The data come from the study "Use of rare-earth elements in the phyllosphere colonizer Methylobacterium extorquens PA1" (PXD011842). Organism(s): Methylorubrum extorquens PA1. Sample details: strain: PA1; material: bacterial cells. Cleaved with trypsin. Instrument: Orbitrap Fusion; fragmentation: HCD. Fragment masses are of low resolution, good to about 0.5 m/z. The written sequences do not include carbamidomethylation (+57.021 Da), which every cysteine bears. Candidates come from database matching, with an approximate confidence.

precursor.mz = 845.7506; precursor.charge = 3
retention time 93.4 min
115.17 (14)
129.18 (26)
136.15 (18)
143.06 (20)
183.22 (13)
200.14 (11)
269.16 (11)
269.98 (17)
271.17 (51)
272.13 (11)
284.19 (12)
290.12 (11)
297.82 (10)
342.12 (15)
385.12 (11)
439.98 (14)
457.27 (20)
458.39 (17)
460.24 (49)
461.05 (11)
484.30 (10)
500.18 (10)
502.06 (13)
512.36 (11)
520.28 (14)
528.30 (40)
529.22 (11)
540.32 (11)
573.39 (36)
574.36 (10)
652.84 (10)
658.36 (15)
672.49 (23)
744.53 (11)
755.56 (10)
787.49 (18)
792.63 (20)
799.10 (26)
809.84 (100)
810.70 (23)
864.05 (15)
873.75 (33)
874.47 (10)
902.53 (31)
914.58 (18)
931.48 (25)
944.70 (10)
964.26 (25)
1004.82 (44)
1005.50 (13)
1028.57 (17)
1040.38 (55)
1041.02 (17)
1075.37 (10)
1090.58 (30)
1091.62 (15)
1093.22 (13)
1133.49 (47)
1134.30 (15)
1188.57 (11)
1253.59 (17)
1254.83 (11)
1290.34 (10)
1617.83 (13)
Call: AAQWAFDKPPGLYGMDDVLGLRD
Match confidence: almost certain, 99%
Modifications: none
Elemental formula: C115H171N29O34S
Calculated mass: 2534.2264 Da
Error: +1.4 ppm
Explained intensity: 57%
Bond coverage: 14 of 22
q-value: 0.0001
Protein: 4-hydroxy-tetrahydrodipicolinate reductase (dapB, A0A1S1P516)
Protein's organism: Methylorubrum extorquens
Observed mass: 2534.230 Da
Residues the ladder does not order: F6-D7, P9-L12, G14-M15, G20-L21, R22-D23
Peak annotations: 290.12: y2 | 460.24: y4 | 573.39: y5 | 672.49: y6 | 787.49: y7 | 902.53: y8 | 1090.58: y10 | 1253.59: y11 | 1617.83: y15 | 809.84: y15++ | 873.75: y16++ | 1004.82: y18++ | 1040.38: y19++ | 1133.49: y20++ | 143.06: b2 | 271.17: b3 | 457.27: b4 | 528.30: b5 | 658.36: b6-NH3 | 115.17: a2 | 136.15: imm Y | 461.05: y4 13C | 529.22: b5 13C | 574.36: y5 13C | 1091.62: y10 13C